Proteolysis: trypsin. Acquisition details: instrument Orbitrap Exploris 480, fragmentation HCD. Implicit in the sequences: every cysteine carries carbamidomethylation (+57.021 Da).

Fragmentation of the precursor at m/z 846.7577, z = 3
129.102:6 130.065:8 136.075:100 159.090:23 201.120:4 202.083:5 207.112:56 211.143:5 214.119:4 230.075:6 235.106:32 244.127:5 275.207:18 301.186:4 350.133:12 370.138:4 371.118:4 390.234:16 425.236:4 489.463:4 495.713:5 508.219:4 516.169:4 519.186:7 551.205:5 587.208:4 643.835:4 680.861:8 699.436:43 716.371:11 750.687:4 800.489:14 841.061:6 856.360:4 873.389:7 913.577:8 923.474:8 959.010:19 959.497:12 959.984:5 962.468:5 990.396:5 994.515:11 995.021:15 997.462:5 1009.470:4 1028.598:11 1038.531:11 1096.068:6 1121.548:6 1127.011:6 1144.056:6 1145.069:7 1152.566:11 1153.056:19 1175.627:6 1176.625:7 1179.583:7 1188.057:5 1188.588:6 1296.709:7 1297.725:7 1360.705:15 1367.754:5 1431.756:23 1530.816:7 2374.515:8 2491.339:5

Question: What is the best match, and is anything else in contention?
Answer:
  YADNSAADSLVAGQM(ox)DLTPLVDKK	90%

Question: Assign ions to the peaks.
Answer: 275.207 (y2 +KK), 390.234 (y3 +D), 699.436 (y6 +PLV), 800.489 (y7 +T), 913.577 (y8 +L), 1028.598 (y9 +D), 1175.627 (y10 +M(ox)), 1360.705 (y12 +GQ), 680.861 (y12(2+)), 1431.756 (y13 +A), 716.371 (y13(2+)), 1530.816 (y14 +V), 923.474 (y17(2+) +DSL), 959.010 (y18(2+) +A), 994.515 (y19(2+) +A), 1152.566 (y22(2+) +DNS), 235.106 (b2 +YA), 350.133 (b3 +D), 551.205 (b5 +NS), 129.102 (y1-H2O), 643.835 (y11-NH3(2+)), 1296.709 (y12-CH4SO), 1367.754 (y13-CH4SO), 1144.056 (y22-NH3(2+)), 1179.583 (y23-NH3(2+)), 1188.057 (b23-NH3(2+)), 207.112 (a2), 841.061 (precursor-NH3(3+)), 202.083 (internal NS), 211.143 (internal PL), 230.075 (internal DN), 244.127 (internal DK), 425.236 (internal PLVD), 136.075 (Y immonium), 995.021 (y19(2+) 13C), 1176.625 (y10 13C)

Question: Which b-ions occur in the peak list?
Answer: b2, b3 and b5.

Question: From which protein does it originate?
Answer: Thioredoxin-like protein (txl-1, G5EES9), residues 105 to 128.